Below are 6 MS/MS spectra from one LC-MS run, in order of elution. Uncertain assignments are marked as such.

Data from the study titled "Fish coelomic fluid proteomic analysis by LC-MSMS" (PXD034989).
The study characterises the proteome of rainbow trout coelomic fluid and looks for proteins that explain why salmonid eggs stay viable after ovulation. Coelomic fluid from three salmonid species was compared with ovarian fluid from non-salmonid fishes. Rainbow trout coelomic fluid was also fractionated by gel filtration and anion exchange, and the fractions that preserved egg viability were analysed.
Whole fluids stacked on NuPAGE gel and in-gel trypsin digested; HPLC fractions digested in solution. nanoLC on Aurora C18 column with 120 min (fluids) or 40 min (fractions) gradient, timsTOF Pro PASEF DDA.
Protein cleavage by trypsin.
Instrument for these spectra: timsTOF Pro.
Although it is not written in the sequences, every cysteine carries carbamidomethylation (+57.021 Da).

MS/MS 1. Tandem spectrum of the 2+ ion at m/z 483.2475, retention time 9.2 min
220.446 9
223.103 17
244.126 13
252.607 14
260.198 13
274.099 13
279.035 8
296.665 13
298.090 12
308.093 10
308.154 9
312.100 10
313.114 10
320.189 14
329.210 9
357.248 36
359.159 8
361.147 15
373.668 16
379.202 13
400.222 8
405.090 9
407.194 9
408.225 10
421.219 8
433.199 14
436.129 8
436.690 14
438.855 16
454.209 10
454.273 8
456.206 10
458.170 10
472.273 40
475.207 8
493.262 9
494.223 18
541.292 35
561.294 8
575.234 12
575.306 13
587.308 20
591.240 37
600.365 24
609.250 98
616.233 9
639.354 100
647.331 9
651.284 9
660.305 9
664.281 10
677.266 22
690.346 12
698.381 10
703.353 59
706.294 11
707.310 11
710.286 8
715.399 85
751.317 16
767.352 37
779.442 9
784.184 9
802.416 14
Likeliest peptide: SYDKDPLK, secure
Calculated mass: 964.4866 Da
Matched intensity: 35%
Bonds covered: 5 of 7
Labelled peaks: 223.103 (a2) | 260.198 (y2) | 357.248 (y3) | 454.273 (y4-H2O) | 456.206 (internal DKDP) | 472.273 (y4) | 494.223 (b4) | 591.240 (b5-H2O) | 600.365 (y5) | 609.250 (b5) | 698.381 (y6-NH3) | 706.294 (b6) | 715.399 (y6)

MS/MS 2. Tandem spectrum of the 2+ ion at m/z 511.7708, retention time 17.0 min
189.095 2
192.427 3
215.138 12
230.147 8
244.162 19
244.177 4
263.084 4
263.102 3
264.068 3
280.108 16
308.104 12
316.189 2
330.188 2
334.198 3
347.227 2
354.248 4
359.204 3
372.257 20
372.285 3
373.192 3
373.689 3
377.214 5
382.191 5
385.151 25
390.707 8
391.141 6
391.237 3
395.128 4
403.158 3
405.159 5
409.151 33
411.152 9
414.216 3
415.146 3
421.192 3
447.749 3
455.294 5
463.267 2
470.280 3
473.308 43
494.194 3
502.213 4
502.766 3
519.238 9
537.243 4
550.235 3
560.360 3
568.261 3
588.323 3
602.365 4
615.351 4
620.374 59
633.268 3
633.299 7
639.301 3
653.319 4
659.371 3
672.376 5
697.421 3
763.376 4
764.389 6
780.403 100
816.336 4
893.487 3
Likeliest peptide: EICFTKPK, secure
Calculated mass: 1021.5267 Da
Matched intensity: 75%
Bonds covered: 6 of 7
Labelled peaks: 215.138 (a2) | 230.147 (internal TK) | 244.162 (y2) | 280.108 (internal CF-CO) | 308.104 (internal CF) | 354.248 (y3-H2O) | 359.204 (internal FTK-H2O) | 372.257 (y3) | 377.214 (internal FTK) | 382.191 (y6-NH3 2+) | 385.151 (b3-H2O) | 390.707 (y6 2+) | 391.141 (internal CFT-H2O) | 403.158 (b3) | 409.151 (internal CFT) | 455.294 (y4-H2O) | 473.308 (y4) | 502.766 (precursor-H2O 2+) | 537.243 (internal CFTK) | 550.235 (b4) | 602.365 (y5-H2O) | 620.374 (y5) | 633.268 (b5-H2O) | 763.376 (y6-NH3) | 780.403 (y6) | 893.487 (y7)

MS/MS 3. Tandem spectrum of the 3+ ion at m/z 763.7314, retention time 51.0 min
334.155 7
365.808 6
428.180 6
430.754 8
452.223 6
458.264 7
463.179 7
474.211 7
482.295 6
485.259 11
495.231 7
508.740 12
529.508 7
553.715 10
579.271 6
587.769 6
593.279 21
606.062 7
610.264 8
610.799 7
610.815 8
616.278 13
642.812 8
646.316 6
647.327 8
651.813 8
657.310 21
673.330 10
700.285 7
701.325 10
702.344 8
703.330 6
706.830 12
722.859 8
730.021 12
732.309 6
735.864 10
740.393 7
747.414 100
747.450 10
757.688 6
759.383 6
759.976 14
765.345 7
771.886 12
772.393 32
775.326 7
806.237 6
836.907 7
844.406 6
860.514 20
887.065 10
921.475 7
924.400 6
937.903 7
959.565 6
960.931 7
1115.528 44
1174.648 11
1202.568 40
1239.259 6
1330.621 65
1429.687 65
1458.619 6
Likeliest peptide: KGTYHNPM(ox)AVSQVLPALYQR, probable
Calculated mass: 2288.1736 Da
Matched intensity: 53%
Bonds covered: 7 of 19
Labelled peaks: 430.754 (y7 2+) | 508.740 (b9 2+) | 593.279 (b11-NH3 2+) | 657.310 (b12-NH3 2+) | 701.325 (b6) | 706.830 (b13-NH3 2+) | 747.414 (y6) | 771.886 (b14 2+) | 860.514 (y7) | 959.565 (y8) | 1115.528 (b10) | 1174.648 (y10) | 1202.568 (b11) | 1330.621 (b12) | 1429.687 (b13)

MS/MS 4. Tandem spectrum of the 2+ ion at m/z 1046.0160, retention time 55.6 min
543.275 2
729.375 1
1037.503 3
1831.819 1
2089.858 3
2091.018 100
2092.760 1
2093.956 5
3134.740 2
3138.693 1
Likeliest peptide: AEDKVDVMVSDSNNVVEIK, uncertain
Labelled peaks: 543.275 (b5) | 1037.503 (precursor-NH3 2+) | 1831.819 (b17) | 2091.018 (precursor)

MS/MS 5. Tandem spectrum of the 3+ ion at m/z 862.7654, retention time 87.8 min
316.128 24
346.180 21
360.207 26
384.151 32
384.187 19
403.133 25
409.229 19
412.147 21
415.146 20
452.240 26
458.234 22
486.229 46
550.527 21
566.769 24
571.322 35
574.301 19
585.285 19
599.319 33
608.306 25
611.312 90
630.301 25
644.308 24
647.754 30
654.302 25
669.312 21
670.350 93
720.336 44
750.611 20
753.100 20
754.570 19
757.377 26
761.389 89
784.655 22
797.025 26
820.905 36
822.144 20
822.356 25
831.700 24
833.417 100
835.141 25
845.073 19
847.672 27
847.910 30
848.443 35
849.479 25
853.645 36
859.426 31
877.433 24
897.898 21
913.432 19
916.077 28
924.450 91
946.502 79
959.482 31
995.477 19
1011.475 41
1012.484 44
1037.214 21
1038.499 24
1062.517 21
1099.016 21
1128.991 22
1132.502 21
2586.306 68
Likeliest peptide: GLEWIAYIGTSSSPISYSQSVQGR, probable
Calculated mass: 2585.2762 Da
Matched intensity: 39%
Bonds covered: 9 of 23
Labelled peaks: 486.229 (b4) | 571.322 (a5) | 599.319 (b5) | 611.312 (y11 2+) | 670.350 (b6) | 761.389 (y7) | 820.905 (y16 2+) | 833.417 (b7) | 877.433 (y17 2+) | 924.450 (y8) | 946.502 (b8) | 1011.475 (y9) | 1012.484 (y9 iso1)

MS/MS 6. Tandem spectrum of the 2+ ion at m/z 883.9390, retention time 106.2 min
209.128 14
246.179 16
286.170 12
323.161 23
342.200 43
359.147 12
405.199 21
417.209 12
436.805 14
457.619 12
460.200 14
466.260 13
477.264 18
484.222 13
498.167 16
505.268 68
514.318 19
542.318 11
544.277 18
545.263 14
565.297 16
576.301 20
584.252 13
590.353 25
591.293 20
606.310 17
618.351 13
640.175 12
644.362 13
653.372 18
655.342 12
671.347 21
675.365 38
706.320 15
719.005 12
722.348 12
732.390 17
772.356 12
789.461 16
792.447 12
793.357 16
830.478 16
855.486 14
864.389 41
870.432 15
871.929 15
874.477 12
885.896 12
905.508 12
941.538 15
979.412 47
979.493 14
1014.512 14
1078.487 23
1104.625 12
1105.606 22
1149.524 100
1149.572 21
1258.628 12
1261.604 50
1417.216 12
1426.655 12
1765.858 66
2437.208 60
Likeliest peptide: LDIYIAVDASDSVEEK, secure
Calculated mass: 1765.8622 Da
Matched intensity: 32%
Bonds covered: 10 of 15
Labelled peaks: 342.200 (b3) | 405.199 (y3) | 505.268 (b4) | 590.353 (a5) | 591.293 (y5) | 618.351 (b5) | 706.320 (y6) | 793.357 (y7) | 864.389 (y8) | 979.412 (y9) | 1078.487 (y10) | 1149.524 (y11)